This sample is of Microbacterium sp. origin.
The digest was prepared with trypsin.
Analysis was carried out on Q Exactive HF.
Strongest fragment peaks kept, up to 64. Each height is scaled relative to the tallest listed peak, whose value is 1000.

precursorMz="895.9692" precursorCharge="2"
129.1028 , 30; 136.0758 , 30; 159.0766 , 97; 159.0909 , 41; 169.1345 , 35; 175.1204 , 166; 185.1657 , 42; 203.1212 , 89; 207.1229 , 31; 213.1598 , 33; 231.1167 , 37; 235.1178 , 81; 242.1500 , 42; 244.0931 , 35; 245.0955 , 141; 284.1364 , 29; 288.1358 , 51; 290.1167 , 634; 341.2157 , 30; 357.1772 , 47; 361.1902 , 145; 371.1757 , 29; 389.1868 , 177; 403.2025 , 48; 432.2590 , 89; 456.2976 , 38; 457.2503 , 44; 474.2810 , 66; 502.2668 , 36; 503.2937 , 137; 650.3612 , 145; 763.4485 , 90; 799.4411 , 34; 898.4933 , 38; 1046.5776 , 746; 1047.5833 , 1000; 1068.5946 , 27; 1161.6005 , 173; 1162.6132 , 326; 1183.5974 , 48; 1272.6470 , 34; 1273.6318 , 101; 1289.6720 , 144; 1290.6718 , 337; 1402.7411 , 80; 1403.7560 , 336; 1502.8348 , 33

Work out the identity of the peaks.
| m/z | ion |
|---|---|
| 175.1204 | y1 |
| 432.2590 | y4 |
| 503.2937 | y5 |
| 650.3612 | y6 |
| 763.4485 | y7 |
| 1046.5776 | y9 |
| 1161.6005 | y10 |
| 1289.6720 | y11 |
| 1402.7411 | y12 |
| 159.0766 | b2 |
| 290.1167 | b3 |
| 389.1868 | b4 |
| 502.2668 | b5 |
| 1272.6470 | y11-NH3 |
| 371.1757 | b4-H2O |
| 361.1902 | a4 |
| 185.1657 | internal-VL-CO |
| 203.1212 | internal-MV-CO |
| 213.1598 | internal-VL |
| 231.1167 | internal-MV |
| 242.1500 | internal-LQ |
| 244.0931 | internal-QD |
| 288.1358 | internal-GMV |
| 341.2157 | internal-VLQ |
| 357.1772 | internal-LQD |
| 159.0909 | imm. W |

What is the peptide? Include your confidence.
1. TGMVLQDPWLFAGSIR, very strong, 99%

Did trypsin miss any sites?
None present.

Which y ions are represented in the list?
y1, y4, y5, y6, y7, y9, y10, y11 and y12.